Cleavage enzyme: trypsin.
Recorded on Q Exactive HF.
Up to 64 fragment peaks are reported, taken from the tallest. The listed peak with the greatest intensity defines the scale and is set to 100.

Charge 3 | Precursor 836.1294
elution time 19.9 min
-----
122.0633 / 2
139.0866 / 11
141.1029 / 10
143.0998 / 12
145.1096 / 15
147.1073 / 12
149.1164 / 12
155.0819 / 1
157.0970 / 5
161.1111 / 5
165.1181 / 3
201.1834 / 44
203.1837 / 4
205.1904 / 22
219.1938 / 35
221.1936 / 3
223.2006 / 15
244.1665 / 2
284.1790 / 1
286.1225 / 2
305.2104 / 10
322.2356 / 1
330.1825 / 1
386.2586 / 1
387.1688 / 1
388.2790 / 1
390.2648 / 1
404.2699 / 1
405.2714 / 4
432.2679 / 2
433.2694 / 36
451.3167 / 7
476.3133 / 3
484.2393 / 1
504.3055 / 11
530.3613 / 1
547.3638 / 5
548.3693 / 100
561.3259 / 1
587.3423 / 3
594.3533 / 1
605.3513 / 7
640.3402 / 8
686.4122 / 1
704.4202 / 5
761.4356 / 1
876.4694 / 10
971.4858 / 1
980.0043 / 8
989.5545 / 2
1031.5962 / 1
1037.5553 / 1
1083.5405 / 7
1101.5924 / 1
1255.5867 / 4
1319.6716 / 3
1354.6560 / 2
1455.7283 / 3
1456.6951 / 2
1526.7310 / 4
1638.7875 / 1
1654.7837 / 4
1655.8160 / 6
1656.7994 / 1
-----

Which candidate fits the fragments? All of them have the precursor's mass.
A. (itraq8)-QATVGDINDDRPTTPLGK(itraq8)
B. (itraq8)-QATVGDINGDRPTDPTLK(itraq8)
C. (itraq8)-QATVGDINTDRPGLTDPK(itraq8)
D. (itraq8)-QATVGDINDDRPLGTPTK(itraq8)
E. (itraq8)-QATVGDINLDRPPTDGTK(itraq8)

Candidate C, (itraq8)-QATVGDINTDRPGLTDPK(itraq8). Ion matches (b and y): 9 for A, 9 for B, 14 for C, 9 for D and 9 for E.

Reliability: 99%
Identified fragments:
* 155.0819 = internal-PG
* 157.0970 = internal-VG
* 305.2104 = whole tag
* 405.2714 = a1
* 433.2694 = b1
* 451.3167 = y1
* 476.3133 = a2
* 484.2393 = internal-PGLTD
* 504.3055 = b2
* 530.3613 = y2-H2O
* 548.3693 = y2
* 587.3423 = b3-H2O
* 594.3533 = y8++
* 605.3513 = b3
* 686.4122 = b4-H2O
* 704.4202 = b4
* 761.4356 = b5
* 876.4694 = b6
* 971.4858 = b16-NH3++
* 980.0043 = b16++
* 989.5545 = b7
* 1031.5962 = y7
* 1037.5553 = y17++
* 1319.6716 = b10